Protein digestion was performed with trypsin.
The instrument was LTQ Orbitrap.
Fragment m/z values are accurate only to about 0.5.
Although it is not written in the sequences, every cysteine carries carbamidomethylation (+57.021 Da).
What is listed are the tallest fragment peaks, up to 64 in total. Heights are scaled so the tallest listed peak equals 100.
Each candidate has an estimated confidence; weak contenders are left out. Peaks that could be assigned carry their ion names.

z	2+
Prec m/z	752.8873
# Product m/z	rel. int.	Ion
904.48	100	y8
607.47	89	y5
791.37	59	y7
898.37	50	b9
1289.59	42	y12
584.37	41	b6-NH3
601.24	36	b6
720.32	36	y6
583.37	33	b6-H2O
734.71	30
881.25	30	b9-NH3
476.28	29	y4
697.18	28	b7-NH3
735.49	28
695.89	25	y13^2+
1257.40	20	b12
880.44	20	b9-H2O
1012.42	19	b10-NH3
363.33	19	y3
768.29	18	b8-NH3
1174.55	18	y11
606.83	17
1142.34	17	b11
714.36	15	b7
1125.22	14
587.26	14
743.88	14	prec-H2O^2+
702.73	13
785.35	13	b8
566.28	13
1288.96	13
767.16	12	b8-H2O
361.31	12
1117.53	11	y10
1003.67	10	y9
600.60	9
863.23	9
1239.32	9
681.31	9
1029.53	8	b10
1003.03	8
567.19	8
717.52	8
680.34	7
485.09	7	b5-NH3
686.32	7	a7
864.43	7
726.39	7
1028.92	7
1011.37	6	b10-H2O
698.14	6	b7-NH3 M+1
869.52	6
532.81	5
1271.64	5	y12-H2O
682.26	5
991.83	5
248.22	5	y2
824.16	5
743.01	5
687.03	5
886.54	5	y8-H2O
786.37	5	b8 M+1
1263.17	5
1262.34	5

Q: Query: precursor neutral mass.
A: Evaluating 2 × (m/z − 1.00728) gives 1503.760 Da.

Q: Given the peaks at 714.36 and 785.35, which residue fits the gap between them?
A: Gap of 70.99 observed, consistent with residue mass 71.04 for alanine (A).

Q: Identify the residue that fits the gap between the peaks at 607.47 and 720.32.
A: The interval measures 112.85 and matches leucine or isoleucine (L/I), residue mass 113.08.

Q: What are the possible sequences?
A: NTDGNVIAIMLDTK [99%]

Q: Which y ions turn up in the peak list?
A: y2, y3, y4, y5, y6, y7, y8, y9, y10, y11, y12 and y13.

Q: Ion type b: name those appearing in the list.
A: b6, b7, b8, b9, b10, b11 and b12.

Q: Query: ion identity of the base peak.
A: m/z 904.48 represents y8, namely the last 8 residues (IAIMLDTK), charge 1+.

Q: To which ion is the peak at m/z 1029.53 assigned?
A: The identity of the m/z 1029.53 peak is b10: the first 10 residues (NTDGNVIAIM), charge 1+.